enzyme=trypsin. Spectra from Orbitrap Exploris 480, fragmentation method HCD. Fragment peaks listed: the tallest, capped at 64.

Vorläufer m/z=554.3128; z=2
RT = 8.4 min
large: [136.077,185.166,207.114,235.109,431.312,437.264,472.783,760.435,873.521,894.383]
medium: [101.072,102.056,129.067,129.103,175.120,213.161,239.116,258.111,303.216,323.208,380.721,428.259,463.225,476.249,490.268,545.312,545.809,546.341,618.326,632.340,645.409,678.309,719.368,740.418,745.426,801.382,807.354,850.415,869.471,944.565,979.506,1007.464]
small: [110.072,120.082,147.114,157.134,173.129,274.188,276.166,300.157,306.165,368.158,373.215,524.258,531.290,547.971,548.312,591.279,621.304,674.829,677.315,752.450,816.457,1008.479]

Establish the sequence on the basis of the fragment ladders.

The neutral mass is 1106.611 Da for the 2+ precursor at m/z 554.3128.

y ions read from the C-terminal end; the starting point is water plus a proton (19.018):
y1 147.114: +128.096 = K
y2 303.216: +156.102 = R
y3 431.312: +128.096 = K
y4 546.341: +115.029 = D
y5 645.409: +99.068 = V
y6 760.435: +115.026 = D
y7 873.521: +113.086 = L/I
y8 944.565: +71.044 = A
From the last y ion up to MH+: 163.05 = Y

Stepping through the b ions from the N-terminus, beginning from a proton (1.007):
b2 235.109: +234.102 = a gap that fits A + Y, or F + S, or H + P (order open)
b4 463.225: +228.116 = a gap that fits D + L/I, or E + V (order open)
b6 677.315: +214.090 = a gap that fits D + V (order open)
MH+ minus water minus the last b ion: 412.29 = an open gap

It matches YALDVDKRK, which is 1106.608 Da by calculation. Telling L from I takes more than these masses.

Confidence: 99%
Marked peaks:
* 147.114 = y1
* 303.216 = y2
* 431.312 = y3
* 546.341 = y4
* 645.409 = y5
* 323.208 = y5++
* 760.435 = y6
* 380.721 = y6++
* 873.521 = y7
* 437.264 = y7++
* 944.565 = y8
* 472.783 = y8++
* 235.109 = b2
* 463.225 = b4
* 677.315 = b6
* 129.103 = y1-H2O
* 428.259 = y7-H2O++
* 207.114 = a2
* 545.312 = precursor-H2O++
* 300.157 = int(ALD)
* 136.077 = immonium Y
* 545.809 = precursor-H2O++ isotope
Likely interfering peptide: VLSESDAETR [z=2] - y1 175.120, b2 213.161, y4 476.249, y5 591.279, y6 678.309, y7 807.354, y8 894.383